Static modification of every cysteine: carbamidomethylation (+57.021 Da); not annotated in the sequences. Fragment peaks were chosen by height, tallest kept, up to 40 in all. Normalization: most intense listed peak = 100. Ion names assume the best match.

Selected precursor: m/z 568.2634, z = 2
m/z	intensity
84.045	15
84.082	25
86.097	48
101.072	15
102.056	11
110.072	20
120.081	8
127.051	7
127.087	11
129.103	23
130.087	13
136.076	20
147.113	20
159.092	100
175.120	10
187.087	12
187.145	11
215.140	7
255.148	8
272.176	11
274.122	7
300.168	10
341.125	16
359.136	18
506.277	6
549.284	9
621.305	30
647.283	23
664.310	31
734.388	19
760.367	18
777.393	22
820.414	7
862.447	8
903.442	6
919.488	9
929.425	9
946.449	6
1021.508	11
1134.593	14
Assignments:
  147.113 y1 +K
  549.284 y4 +CAK[Carbamyl]
  664.310 y5 +D
  777.393 y6 +L
  359.136 b3 +GDW
  129.103 y1-H2O
  130.087 y1-NH3
  647.283 y5-NH3
  760.367 y6-NH3
  946.449 y7-NH3
  341.125 b3-H2O
  84.082 imm(K-NH3)
  86.097 imm(L/I)
  159.092 imm(W)
Hits:
1. GDWLDCAK[Carbamyl]K - fairly confident
Mass error: -0.5 ppm
Residues the ladder does not order: G1-W3, C6-K8

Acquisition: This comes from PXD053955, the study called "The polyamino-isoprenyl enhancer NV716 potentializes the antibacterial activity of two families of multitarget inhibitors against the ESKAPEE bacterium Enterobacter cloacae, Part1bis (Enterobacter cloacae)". organism=Enterobacter cloacae. Sample details: strain: ATCC 23355; material: cell lysate; extract: streptavidin enrichment of click-labelled proteins. Proteolytic enzyme: trypsin. MS used: Q Exactive Plus. Where isotope peaks gave a fragment's charge, it was converted to its singly charged m/z.